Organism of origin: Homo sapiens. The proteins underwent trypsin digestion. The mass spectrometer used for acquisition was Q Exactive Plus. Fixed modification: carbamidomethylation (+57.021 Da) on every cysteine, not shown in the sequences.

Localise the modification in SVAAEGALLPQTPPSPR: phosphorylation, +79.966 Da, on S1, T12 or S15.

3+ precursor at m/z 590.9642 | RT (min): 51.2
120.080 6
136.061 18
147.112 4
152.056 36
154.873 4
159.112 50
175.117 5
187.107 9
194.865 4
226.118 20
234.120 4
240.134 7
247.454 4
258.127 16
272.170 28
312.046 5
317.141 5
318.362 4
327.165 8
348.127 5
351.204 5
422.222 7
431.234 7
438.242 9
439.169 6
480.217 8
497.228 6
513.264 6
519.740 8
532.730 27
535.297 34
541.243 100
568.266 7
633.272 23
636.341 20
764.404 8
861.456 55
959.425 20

Position of the modification: S15. Written out: SVAAEGALLPQTPPS(+79.97)PR. With the modification on S15 there is a fit to y5++ at 317.141, y3 at 439.169 and y5 at 633.272; with it on T12 there is not. Placement on S15 fits b2 at 187.107, y5 at 633.272 and y8 at 959.425; placement on S1 does not.

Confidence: confident
Ions assigned: [(159.112, "a2"), (175.117, "y1"), (187.107, "b2"), (226.118, "int(PQ)"), (240.134, "b3-H2O"), (272.170, "y2"), (317.141, "y5++"), (327.165, "int(PQT)"), (431.234, "y8-H3PO4++"), (438.242, "y4-H3PO4"), (439.169, "y3"), (480.217, "y8++"), (497.228, "b6-H2O"), (535.297, "y5-H3PO4"), (568.266, "b7-H2O"), (633.272, "y5"), (636.341, "y6-H3PO4"), (764.404, "y7-H3PO4"), (861.456, "y8-H3PO4"), (959.425, "y8")]